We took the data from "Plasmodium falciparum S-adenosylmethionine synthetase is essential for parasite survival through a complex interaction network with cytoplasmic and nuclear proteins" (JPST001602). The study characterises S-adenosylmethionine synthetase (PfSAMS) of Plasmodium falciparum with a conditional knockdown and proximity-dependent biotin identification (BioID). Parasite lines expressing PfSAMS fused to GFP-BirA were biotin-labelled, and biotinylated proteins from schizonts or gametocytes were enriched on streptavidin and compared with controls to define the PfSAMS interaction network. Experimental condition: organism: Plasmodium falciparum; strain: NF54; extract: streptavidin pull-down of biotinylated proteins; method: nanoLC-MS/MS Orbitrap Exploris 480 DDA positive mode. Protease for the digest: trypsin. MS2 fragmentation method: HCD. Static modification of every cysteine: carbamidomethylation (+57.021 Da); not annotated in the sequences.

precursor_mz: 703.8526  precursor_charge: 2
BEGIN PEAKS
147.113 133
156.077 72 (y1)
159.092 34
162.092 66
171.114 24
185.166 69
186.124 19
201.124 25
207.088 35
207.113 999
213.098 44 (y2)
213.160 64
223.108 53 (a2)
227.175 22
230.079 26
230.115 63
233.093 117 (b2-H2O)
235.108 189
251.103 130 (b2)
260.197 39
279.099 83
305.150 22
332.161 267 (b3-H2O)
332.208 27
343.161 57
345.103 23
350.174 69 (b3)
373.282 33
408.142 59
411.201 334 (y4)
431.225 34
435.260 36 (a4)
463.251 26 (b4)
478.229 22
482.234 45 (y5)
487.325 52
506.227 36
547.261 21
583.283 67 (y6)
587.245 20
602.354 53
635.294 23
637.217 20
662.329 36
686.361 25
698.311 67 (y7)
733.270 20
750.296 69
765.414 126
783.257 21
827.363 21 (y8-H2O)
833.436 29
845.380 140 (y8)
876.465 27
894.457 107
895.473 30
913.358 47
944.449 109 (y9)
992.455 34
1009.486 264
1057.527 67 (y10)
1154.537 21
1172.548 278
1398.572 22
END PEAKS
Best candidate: YSVIVFDTAPTGH (very high, 99%)
Chemical formula: C65H95N15O20
Calculated mass: 1405.6878 Da
Mass error: +2.0 ppm
Explained intensity: 32%
Bonds covered: 10 of 12
Neutral mass: 1405.691 Da